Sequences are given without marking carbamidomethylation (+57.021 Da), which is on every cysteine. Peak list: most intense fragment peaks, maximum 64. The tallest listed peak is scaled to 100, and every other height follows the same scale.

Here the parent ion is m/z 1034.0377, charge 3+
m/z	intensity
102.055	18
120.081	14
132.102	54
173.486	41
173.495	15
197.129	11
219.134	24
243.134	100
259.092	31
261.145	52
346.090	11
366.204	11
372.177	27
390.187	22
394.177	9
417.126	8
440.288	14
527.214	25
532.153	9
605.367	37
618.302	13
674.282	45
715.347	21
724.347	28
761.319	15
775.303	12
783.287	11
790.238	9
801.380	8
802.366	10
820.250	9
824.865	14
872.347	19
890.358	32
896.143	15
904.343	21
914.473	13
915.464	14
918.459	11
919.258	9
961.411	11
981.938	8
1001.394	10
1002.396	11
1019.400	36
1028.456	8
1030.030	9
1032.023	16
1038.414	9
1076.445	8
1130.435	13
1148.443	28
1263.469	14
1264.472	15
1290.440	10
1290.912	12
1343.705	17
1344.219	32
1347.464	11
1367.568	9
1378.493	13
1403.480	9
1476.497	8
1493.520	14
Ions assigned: y2-H2O at 243.134; y1 at 132.102; y2 at 261.145; b5 at 674.282; b8 at 1019.400; b7 at 890.358; int. EE at 259.092; b9 at 1148.443; y3-H2O at 372.177; b4 at 527.214; y3 at 390.187; b7-H2O at 872.347; imm E at 102.055; b6 at 761.319; b10 isotope at 1264.472; b10 at 1263.469; imm F at 120.081; b12 at 1493.520; b9-H2O at 1130.435; b11 at 1378.493; y5 at 618.302; int. DDD at 346.090; y8 at 961.411; b8-H2O isotope at 1002.396; b8-H2O at 1001.394; b3-H2O at 394.177; y9 at 1076.445; int. DDDA at 417.126
Proposed sequence: YTFDFSEEEDDDADDDDDDNNDLEEL
Confidence in the match: 0.99
Mods: none; Chemical formula: C126H170N28O64; Share of listed intensity explained: 56%; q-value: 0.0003; Source protein: DNA topoisomerase 2-beta (TOP2B, Q02880); Species: Homo sapiens; Cleavage: one end was not made by the enzyme

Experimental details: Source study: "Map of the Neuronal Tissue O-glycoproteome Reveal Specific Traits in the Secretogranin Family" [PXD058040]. The material is from Homo sapiens. Conditions of this sample: strain: SH-SY5Y; material: conditioned culture medium (secretome); genotype: wild type; medium: serum-free RPMI. The protease used was trypsin. Recorded with HCD fragmentation (instrument: Orbitrap Fusion).